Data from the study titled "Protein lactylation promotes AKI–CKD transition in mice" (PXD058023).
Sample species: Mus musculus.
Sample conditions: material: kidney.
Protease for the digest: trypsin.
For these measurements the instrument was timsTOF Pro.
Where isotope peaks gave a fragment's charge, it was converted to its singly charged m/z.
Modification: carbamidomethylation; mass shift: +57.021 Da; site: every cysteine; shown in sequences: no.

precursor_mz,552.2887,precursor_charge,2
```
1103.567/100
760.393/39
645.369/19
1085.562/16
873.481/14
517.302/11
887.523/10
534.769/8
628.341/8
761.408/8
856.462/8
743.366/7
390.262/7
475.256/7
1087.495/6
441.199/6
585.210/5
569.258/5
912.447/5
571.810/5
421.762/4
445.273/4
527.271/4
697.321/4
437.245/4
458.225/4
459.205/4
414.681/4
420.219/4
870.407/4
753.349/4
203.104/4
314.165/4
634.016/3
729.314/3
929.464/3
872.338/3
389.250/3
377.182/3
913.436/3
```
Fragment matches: 389.250 y2 +K[hydroxyisobutyryl]R, 517.302 y3 +Q, 645.369 y4 +Q, 760.393 y5 +D, 873.481 y6 +L, 437.245 y6(2+), 459.205 b4, 929.464 b7 +QQK[hydroxyisobutyryl], 628.341 y4-17, 743.366 y5-17, 856.462 y6-17, 441.199 b4-18, 569.258 b5-18, 697.321 b6-18, 912.447 b7-17, 203.104 a2, 1103.567 prec, 458.225 int TLDQ
Peptide: ETLDQQK[hydroxyisobutyryl]R [0.90]
Modifications: hydroxyisobutyrylation on K7 | Theoretical neutral mass: 1102.5619 Da | Matched intensity: 67% | Bonds covered: 6 of 7 | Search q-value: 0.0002 | Protein match: Coatomer subunit alpha (Copa, Q8CIE6) | Protein positions: 1076-1083